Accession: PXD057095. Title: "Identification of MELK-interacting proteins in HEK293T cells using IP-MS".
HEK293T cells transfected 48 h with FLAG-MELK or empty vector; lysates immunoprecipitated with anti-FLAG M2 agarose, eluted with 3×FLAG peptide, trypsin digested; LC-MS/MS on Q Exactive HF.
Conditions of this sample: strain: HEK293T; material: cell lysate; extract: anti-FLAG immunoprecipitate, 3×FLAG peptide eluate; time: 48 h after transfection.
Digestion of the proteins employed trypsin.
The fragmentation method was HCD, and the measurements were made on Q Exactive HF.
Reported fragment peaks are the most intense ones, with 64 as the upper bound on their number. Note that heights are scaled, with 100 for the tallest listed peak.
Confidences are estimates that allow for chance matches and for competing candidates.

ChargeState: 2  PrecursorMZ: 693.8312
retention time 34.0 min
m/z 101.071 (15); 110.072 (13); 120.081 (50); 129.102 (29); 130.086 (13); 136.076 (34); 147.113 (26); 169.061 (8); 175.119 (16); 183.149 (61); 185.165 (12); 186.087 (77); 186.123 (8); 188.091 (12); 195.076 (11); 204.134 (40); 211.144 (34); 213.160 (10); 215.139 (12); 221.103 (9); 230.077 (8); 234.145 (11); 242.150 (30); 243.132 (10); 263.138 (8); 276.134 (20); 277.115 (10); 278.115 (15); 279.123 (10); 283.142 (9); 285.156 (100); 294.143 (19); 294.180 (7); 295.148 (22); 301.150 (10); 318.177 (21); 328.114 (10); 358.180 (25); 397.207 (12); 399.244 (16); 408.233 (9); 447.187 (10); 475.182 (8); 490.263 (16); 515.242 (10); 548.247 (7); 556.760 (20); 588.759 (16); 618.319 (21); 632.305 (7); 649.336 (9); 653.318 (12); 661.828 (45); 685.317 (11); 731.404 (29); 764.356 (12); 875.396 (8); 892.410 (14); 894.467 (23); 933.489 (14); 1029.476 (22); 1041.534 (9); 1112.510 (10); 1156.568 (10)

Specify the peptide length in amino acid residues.
It contains 11 residues.

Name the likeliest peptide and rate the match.
* ETDFYLQSVER	confident, 99%

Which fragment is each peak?
175.119 (y1), 490.263 (y4), 618.319 (y5), 731.404 (y6), 894.467 (y7), 1041.534 (y8), 1156.568 (y9), 301.150 (y5-NH3^2+), 328.114 (b3-H2O), 475.182 (b4-H2O), 685.317 (parent-NH3^2+), 101.071 (immonium Q), 120.081 (immonium F), 136.076 (immonium Y)

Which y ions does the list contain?
y1, y4, y5, y6, y7, y8 and y9.

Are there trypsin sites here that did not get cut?
Count: 0.

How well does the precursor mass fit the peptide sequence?
Calculation gives m/z 693.8304, hence an error of +1.1 ppm.